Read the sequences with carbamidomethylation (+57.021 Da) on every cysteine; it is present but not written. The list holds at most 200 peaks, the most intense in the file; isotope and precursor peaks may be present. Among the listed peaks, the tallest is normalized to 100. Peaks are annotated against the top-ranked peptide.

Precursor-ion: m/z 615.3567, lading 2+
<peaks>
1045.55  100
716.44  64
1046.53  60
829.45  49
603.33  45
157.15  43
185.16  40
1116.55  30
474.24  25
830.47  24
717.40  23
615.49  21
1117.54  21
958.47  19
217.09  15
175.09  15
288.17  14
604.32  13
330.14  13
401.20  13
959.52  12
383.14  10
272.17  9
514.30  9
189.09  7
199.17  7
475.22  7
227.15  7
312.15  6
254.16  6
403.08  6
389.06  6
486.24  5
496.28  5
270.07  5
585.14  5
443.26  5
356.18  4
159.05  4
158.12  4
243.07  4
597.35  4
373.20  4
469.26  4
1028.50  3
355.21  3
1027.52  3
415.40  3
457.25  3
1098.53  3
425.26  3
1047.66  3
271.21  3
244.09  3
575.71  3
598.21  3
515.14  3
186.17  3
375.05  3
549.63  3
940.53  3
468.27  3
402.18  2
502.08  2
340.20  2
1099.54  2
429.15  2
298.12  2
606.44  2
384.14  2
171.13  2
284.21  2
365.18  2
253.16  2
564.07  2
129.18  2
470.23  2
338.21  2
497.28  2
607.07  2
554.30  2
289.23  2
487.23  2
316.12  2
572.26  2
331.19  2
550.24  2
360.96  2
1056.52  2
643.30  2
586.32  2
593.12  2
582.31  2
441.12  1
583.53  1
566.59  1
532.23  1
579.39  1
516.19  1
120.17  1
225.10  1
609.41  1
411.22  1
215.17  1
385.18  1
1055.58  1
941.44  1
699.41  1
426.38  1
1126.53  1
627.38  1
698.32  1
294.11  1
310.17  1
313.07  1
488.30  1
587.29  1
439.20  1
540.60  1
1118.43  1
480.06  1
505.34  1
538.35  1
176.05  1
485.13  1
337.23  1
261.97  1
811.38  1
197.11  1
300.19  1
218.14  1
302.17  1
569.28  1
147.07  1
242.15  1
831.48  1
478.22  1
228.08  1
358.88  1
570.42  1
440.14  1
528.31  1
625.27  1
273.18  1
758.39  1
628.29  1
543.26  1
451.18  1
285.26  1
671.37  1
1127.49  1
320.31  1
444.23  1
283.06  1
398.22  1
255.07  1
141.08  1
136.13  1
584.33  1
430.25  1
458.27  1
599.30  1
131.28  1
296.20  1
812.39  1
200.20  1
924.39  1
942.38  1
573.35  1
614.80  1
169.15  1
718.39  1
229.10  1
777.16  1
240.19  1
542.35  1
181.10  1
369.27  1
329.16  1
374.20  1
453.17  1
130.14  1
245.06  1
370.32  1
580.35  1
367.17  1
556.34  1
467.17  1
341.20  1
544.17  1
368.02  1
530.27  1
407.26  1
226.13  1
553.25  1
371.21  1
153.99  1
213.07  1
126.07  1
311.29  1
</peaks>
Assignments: y1 175.09, y2 272.17, y5 603.33, y6 716.44, y9 1045.55, b1 185.16, b2 298.12, b4 514.30, b8 958.47, y2-H2O 254.16, y3-H2O 401.20, y9-NH3 1028.50, b4-H2O 496.28, b8-H2O 940.53, a1 157.15, a4 486.24, p-H2O^2 606.44, b4-H2O 13C 497.28, b4 13C 515.14, y5 13C 604.32, y6 13C 717.40, b8-H2O 13C 941.44, b8 13C 959.52, y9 13C 1046.53
Peptide call: (fo)-RLSEILAFPR [moderate]

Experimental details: The sample under study is from Homo sapiens. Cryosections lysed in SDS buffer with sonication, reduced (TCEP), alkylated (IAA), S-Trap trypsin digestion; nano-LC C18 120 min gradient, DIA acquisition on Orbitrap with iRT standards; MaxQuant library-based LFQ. Recorded for this sample: material: skeletal muscle biopsy; clinical group: healthy (no neuromuscular disorder); extract: whole tissue protein lysate, tryptic digest. The digestion used trypsin. Note that the data were acquired on Orbitrap Fusion Lumos with HCD fragmentation. Fragment m/z values are accurate only to about 0.5.